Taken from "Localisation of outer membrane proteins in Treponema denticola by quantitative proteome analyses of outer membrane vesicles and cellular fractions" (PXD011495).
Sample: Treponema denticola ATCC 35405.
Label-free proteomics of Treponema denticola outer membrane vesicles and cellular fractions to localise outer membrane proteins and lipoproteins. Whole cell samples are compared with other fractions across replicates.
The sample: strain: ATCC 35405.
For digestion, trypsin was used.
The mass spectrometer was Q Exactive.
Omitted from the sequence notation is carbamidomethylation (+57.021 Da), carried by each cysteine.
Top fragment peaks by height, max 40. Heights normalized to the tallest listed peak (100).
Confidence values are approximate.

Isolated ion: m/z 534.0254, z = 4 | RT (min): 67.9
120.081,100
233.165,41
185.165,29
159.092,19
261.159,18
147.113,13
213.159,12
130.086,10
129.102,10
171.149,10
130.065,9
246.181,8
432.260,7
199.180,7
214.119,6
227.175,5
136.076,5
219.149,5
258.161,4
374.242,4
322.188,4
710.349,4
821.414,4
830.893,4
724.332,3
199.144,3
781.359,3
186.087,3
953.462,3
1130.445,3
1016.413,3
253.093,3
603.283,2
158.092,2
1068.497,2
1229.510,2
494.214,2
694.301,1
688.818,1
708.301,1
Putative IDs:
1. FLLVVNAGNHDKDYDWVK (confidence 0.99)
Elemental formula: C99H145N25O28
Theoretical neutral mass: 2132.0691 Da
Explained intensity: 90%
Cleavages seen: 13 of 17
From protein: aminomethyltransferase (gcvT, Q73M82)
Location: 107-124
Organism: Treponema denticola
Neutral mass: 2132.072 Da
Residues whose order the peaks leave open: F1-L2, G8-N9, K12-D13, Y14-D15
Fragment annotation:
120.08 → F immonium
233.17 → a2
185.17 → int LV-28
159.09 → W immonium
261.16 → b2
147.11 → y1
213.16 → int LV
130.09 → y1-17
129.10 → y1-18
171.15 → int VV-28
246.18 → y2
432.26 → y3
199.18 → int LL-28
214.12 → int VN
227.18 → int LL
136.08 → Y immonium
374.24 → b3
710.35 → y5
830.89 → y14^2+
724.33 → y12^2+
199.14 → int VV
781.36 → y13^2+
186.09 → int NA
953.46 → y7
253.09 → int HD
603.28 → y9^2+
158.09 → int NA-28
1068.50 → y8
688.82 → y11^2+